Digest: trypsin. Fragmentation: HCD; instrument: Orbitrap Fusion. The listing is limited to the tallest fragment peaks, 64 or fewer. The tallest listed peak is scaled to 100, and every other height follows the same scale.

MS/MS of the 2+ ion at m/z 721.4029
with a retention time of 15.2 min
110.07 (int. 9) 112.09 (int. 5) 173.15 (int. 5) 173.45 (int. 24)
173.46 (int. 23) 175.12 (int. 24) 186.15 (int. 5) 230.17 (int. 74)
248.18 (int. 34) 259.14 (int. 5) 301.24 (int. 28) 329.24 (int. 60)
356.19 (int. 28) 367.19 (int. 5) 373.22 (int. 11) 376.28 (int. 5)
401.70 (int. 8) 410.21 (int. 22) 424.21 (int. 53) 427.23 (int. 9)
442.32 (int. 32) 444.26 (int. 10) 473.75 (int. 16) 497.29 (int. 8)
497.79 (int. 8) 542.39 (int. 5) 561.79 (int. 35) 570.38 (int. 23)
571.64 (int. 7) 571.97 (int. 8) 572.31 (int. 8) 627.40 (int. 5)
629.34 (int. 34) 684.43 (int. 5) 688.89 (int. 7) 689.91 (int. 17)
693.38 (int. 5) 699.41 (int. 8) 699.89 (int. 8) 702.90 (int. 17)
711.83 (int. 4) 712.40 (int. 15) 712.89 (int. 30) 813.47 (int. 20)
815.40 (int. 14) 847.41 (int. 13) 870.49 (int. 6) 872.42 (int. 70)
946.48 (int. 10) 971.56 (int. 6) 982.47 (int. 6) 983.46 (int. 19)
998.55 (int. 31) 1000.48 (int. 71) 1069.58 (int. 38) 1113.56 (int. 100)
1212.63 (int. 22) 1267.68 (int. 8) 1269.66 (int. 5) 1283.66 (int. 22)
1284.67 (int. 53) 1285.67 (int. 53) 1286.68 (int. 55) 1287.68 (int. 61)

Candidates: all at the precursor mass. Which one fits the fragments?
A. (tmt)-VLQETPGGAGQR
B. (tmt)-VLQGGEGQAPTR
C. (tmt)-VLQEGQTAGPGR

Result: B, (tmt)-VLQGGEGQAPTR. In terms of matched b and y ions, the counts are 8 for A, 18 for B and 8 for C.

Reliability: 99%
Peak annotations: y1 175.12 | y3 373.22 | y4 444.26 | y6 629.34 | y8 815.40 | y9 872.42 | y10 1000.48 | y11 1113.56 | b1 329.24 | b2 442.32 | b3 570.38 | b4 627.40 | b5 684.43 | b6 813.47 | b7 870.49 | b8 998.55 | b9 1069.58 | b11 1267.68 | y2-17 259.14 | y3-17 356.19 | y4-17 427.23 | y10-18 982.47 | y10-17 983.46 | a1 301.24 | a3 542.39 | parent-18^2 712.40 | parent-17^2 712.89 | imm(R-17) 112.09 | whole tag 230.17